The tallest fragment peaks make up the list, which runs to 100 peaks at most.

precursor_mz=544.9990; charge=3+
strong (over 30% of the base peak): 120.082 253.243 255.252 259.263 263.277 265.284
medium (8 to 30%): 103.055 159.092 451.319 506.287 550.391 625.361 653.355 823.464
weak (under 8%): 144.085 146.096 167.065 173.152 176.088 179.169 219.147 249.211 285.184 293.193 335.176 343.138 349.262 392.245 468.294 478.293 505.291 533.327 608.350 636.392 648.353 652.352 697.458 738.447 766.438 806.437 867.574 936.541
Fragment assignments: 120.082 imm. F, 392.245 b1, 451.319 y1, 478.293 a2, 506.287 b2, 550.391 y2, 625.361 a3, 653.355 b3, 697.458 y3, 738.447 a4, 766.438 b4, 806.437 b5-NH3, 823.464 b5, 867.574 y5, 936.541 b6
Best hit: [TMTpro]-SNFIGLFVK[TMTpro], 90%
Mods: a TMTpro tag on the N-terminus and a TMTpro tag on K9
Molecular formula: C66[13C]14H127N13[15N]4O18
Backbone bonds with an ion: 8 of 8
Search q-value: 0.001
Neutral mass: 1631.975 Da
Termini: one end was not made by the enzyme
Stretches of unproven order: none

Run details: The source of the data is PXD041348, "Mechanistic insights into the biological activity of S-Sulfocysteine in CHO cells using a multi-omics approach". Sample organism: Cricetulus griseus. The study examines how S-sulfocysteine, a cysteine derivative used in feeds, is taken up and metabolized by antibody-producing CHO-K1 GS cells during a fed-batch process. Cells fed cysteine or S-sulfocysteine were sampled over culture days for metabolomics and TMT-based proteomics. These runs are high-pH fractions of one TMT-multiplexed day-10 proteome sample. Experimental condition: run type: fraction series; strain: CHO-K1 GS; material: cells; extract: tryptic peptides, high pH reversed-phase fraction; fraction: fraction 4. Digest: trypsin. MS used: timsTOF Pro.